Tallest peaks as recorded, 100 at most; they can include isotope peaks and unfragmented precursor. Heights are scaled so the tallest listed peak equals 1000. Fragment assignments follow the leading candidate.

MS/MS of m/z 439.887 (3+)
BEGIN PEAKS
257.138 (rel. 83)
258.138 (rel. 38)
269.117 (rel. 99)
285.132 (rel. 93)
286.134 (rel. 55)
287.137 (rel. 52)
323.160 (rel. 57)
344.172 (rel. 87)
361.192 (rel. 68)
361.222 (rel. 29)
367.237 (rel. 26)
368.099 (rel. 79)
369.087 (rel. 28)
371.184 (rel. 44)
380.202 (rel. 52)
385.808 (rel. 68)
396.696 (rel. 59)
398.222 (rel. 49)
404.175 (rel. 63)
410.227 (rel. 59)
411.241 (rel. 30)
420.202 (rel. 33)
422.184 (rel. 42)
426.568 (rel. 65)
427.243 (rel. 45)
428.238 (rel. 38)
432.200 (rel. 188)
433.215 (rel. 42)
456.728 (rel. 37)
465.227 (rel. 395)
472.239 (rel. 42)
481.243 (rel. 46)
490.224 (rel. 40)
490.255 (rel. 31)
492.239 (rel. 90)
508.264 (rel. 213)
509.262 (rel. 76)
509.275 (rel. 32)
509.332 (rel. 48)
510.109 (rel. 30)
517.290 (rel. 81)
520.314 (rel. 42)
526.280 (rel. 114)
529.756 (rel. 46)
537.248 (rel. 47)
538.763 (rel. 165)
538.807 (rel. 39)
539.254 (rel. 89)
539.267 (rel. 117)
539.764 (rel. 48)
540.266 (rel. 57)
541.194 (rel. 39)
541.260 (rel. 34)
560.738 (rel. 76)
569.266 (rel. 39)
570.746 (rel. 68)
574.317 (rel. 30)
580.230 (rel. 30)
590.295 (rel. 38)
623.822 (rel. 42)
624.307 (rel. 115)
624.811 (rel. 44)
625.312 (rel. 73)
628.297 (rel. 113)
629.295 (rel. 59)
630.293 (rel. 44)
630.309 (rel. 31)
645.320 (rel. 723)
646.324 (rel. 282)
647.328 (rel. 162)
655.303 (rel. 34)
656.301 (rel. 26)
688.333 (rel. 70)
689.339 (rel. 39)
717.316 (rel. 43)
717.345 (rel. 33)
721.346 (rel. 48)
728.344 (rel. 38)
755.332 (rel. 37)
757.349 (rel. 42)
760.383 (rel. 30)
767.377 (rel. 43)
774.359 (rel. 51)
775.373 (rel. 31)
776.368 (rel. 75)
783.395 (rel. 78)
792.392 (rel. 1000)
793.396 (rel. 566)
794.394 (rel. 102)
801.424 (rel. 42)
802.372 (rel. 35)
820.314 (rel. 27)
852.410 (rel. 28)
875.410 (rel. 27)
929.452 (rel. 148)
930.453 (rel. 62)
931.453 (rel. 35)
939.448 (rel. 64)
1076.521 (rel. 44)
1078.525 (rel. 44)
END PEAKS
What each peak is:
y2	361.192
y3	508.264
y4	645.320
y4²⁺	323.160
y5	792.392
y5²⁺	396.696
y6	929.452
y6²⁺	465.227
y7	1076.521
y7²⁺	538.763
y9²⁺	623.822
b5	526.280
y2-NH3	344.172
y3-H2O	490.255
y4-NH3	628.297
y5-NH3	775.373
b8-H2O	939.448
int. FH-CO	257.138
int. FH	285.132
int. FHF	432.200
y3 13C	509.262
y7²⁺ 13C	539.267
y7²⁺ 13C2	539.764
y7²⁺ 13C3	540.266
y4-NH3 13C	629.295
y4-NH3 13C2	630.293
y4 13C	646.324
y4 13C2	647.328
y5 13C	793.396
y5 13C2	794.394
y6 13C	930.453
y6 13C2	931.453
Proposed sequence: AGIFHFHFWR, confident, 99%
Modified residues: none
Calculated monoisotopic mass: 1316.6567 Da
Cleavages seen: 7 of 9
Source protein: Calpain-5 (CAPN5, O15484)
Residues: 118-127
Protein's organism: Homo sapiens
Termini: one end was not made by the enzyme

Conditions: The sample analysed here came from Homo sapiens. Proteomic and phosphoproteomic profiling of esophagogastric junction adenocarcinoma tumors and paired normal adjacent tissues from patients. The design supports tumor versus normal adjacent tissue comparisons and comparison of proteomic subtypes among tumors. Sample details: material: esophagogastric junction tissue. For digestion, trypsin was used. What were the spectra measured on? autoflex.